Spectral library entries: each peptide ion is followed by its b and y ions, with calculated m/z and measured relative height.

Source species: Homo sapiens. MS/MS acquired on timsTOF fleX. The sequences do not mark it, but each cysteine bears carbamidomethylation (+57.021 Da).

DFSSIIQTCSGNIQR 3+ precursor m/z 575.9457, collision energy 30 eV
587.326 (9) y5+, 791.393 (8) b7+, 805.901 (27) y14++, 834.389 (23) y7+, 935.436 (100) y8+, 1063.495 (20) y9+

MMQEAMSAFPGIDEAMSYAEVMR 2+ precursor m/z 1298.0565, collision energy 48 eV
534.270 (71) y4+, 855.403 (29) y7+, 880.336 (54) b8+, 986.443 (45) y8+, 1027.405 (100) b9+, 1057.480 (36) y9+

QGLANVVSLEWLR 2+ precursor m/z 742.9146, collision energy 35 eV
803.441 (54) y6+, 882.504 (42) b9+, 902.509 (60) y7+, 1001.578 (100) y8+, 1011.547 (60) b10+, 1115.621 (52) y9+

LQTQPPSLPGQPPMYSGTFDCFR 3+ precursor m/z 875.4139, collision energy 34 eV
642.263 (19) y10++, 739.316 (32) y12++, 865.478 (47) b8+, 880.382 (43) y15++, 902.383 (42) y7+, 936.924 (100) y16++, 962.531 (48) b9+, 989.415 (75) y8+,
1019.552 (20) b10+, 1028.966 (40) y18++, 1077.493 (50) y19++, 1147.611 (23) b11+, 1152.478 (33) y9+, 1380.571 (50) y11+

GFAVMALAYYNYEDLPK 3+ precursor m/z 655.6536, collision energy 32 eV
690.364 (21) b7+, 878.425 (73) y7+, 924.465 (21) b9+, 1041.489 (100) y8+, 1087.528 (48) b10+

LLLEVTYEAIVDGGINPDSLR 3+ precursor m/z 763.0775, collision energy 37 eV
701.358 (1) y6+, 814.442 (7) y7+, 832.482 (7) b7+, 860.431 (7) y16++, 871.463 (8) y8+, 928.485 (7) y9+, 961.524 (21) b8+, 1031.029 (7) y19++,
1032.561 (66) b9+, 1043.512 (100) y10+, 1142.580 (7) y11+, 1145.645 (5) b10+, 1244.714 (7) b11+

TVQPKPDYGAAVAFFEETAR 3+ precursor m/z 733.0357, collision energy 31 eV
796.909 (100) b15++, 861.430 (41) b16++, 899.426 (66) y7+, 929.473 (22) b8+, 934.963 (74) y17++, 970.463 (79) y8+, 986.494 (59) b9+, 998.992 (93) y18++,
1011.994 (49) b19++, 1057.531 (63) b10+, 1069.531 (65) y9+, 1128.568 (71) b11+, 1227.637 (37) b12+

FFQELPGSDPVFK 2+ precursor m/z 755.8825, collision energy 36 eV
692.361 (69) y6+, 846.436 (73) y8+, 906.436 (24) b8+, 959.520 (66) y9+, 1021.463 (100) b9+, 1088.562 (17) y10+

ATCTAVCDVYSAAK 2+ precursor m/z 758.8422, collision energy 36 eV
879.333 (14) b8+, 913.408 (52) y8+, 978.402 (16) b9+, 1012.477 (100) y9+, 1083.514 (71) y10+

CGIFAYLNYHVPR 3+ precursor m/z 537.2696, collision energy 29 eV
640.333 (19) y10++, 725.385 (19) y12++, 785.405 (60) y6+, 825.396 (100) b7+, 898.489 (22) y7+, 939.439 (74) b8+, 1061.553 (93) y8+, 1132.590 (78) y9+

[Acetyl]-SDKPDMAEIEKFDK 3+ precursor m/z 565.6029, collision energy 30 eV
245.077 (2) b2+, 661.818 (4) y11++, 725.866 (4) y12++, 774.848 (5) b13++, 783.379 (3) y13++, 787.329 (6) b7+, 908.472 (62) y7+, 916.372 (14) b8+,
979.509 (100) y8+, 1029.456 (17) b9+, 1110.550 (8) y9+, 1158.498 (1) b10+, 1225.577 (5) y10+

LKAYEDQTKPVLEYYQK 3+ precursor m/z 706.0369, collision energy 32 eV
820.912 (65) y13++, 843.425 (70) y6+, 848.415 (41) b7+, 902.444 (64) y14++, 921.470 (65) b15++, 937.962 (80) y15++, 942.493 (61) y7+, 949.463 (20) b8+,
985.499 (46) b16++, 1002.010 (100) y16++, 1039.546 (61) y8+, 1077.557 (64) b9+